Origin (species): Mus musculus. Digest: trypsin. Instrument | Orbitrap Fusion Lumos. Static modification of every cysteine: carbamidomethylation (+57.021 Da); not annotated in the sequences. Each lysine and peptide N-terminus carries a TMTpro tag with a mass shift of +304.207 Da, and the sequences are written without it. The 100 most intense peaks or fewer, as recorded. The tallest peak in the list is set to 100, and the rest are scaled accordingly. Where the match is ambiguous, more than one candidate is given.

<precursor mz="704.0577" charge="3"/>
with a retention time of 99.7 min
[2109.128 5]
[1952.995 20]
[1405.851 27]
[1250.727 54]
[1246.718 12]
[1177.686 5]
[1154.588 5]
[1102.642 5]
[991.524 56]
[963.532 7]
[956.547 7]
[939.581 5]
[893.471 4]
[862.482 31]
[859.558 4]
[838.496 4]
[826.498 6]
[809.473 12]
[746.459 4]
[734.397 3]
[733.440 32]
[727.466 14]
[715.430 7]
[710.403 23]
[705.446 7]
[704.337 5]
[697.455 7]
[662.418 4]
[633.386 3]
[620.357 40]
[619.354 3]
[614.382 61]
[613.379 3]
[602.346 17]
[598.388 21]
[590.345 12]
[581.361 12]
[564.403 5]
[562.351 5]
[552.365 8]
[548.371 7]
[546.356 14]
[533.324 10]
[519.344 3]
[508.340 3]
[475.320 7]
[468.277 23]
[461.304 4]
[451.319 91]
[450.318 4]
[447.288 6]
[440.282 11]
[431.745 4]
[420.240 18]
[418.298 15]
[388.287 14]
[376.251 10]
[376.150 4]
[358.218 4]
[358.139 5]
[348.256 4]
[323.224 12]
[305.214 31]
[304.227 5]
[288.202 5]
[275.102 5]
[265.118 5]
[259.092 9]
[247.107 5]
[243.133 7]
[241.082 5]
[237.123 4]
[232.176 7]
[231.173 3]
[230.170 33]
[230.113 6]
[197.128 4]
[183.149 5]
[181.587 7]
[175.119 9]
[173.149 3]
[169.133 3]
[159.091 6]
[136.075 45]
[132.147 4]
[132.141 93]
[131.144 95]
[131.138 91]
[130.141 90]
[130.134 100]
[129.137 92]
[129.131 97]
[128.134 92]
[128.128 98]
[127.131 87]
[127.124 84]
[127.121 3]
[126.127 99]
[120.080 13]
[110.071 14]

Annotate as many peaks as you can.
451.319  y1 +K
614.382  y2 +Y
727.466  y3 +I
420.240  b1 +D
533.324  b2 +L
620.357  b3 +S
733.440  b4 +I
862.482  b5 +E
991.524  b6 +E
1154.588  b7 +Y
838.496  y4-NH3
602.346  b3-H2O
715.430  b4-H2O
705.446  a4
963.532  a6
136.075  immonium Y
305.214  cleaved tag
126.127  tag reporter
127.121  tag reporter
127.124  tag reporter
127.131  tag reporter
128.128  tag reporter
128.134  tag reporter
129.131  tag reporter
129.137  tag reporter
130.134  tag reporter
130.141  tag reporter
131.138  tag reporter
131.144  tag reporter
132.141  tag reporter
132.147  tag reporter

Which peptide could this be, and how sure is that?
DLSIEEYTQIYK - 99%

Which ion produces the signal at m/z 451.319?
mz=451.319; ion=y1; description=the last residue (K), charge 1+

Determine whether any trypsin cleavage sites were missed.
No.

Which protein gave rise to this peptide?
Probable arginine--tRNA ligase, mitochondrial (Rars2, Q3U186), residues 246 to 257.

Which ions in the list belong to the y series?
y1, y2 and y3.